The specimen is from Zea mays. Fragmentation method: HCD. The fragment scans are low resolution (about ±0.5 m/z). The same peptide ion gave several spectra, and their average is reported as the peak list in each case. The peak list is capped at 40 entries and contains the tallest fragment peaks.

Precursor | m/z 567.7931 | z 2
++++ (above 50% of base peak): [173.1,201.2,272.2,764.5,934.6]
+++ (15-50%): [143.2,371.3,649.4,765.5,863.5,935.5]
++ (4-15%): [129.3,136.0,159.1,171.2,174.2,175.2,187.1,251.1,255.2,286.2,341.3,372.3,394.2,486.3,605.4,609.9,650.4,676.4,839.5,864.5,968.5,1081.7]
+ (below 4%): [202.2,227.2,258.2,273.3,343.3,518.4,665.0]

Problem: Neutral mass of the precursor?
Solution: Computed: 1133.572 Da. Method: (m/z − 1.00728) × 2.

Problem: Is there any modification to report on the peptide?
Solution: No, none to report.

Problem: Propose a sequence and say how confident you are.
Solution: SLAVDYDVPR
Confidence in the match: secure

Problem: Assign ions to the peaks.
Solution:
m/z 136.0: imm. Y
m/z 173.1: a2
m/z 175.2: y1
m/z 201.2: b2
m/z 255.2: y2-NH3 or b3-NH3
m/z 272.2: y2 or b3
m/z 343.3: a4
m/z 371.3: y3 or b4
m/z 486.3: y4 or b5
m/z 649.4: y5
m/z 650.4: y5 isotope
m/z 764.5: y6
m/z 765.5: y6 isotope
m/z 863.5: y7
m/z 864.5: y7 isotope
m/z 934.6: y8
m/z 935.5: y8 isotope

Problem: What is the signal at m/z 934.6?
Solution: The ion at m/z 934.6 is y8, corresponding to the last 8 residues (AVDYDVPR), charge 1+.

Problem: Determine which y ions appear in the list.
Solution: y1, y5, y6, y7 and y8.

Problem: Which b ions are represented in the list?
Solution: b2.